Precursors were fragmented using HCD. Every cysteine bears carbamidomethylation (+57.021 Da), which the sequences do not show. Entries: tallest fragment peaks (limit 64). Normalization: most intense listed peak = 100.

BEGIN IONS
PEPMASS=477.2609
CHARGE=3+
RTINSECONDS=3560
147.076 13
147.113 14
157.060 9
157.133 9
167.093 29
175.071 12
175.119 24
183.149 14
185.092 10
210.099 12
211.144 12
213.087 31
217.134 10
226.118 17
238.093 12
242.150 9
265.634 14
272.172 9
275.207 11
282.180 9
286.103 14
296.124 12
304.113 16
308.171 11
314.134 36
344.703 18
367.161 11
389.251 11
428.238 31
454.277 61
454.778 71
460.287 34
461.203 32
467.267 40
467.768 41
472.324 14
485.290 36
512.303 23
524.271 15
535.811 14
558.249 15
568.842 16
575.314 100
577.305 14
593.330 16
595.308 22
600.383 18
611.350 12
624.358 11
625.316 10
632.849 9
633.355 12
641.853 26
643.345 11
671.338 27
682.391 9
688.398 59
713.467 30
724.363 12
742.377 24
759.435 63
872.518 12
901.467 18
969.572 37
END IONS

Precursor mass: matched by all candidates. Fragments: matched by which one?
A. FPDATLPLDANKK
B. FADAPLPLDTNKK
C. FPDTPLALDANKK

C: FPDTPLALDANKK.

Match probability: 99%
Peak assignments:
ion	m/z
y1	147.113
internal PL-CO	183.149
internal PD-CO	185.092
internal PL	211.144
internal PD	213.087
a2	217.134
y2	275.207
internal PLA	282.180
internal PDT-H2O	296.124
internal PDT	314.134
y6++	344.703
y3	389.251
y12+++	428.238
y4	460.287
b4	461.203
y9++	485.290
internal PDTPL	524.271
y10++	535.811
b5	558.249
y5	575.314
y11++	593.330
internal PDTPLA	595.308
y12-H2O++	632.849
y12-H2O++ M+1	633.355
y12++	641.853
a6	643.345
b6	671.338
y6	688.398
b7-H2O	724.363
b7	742.377
y7	759.435
y8	872.518
y9	969.572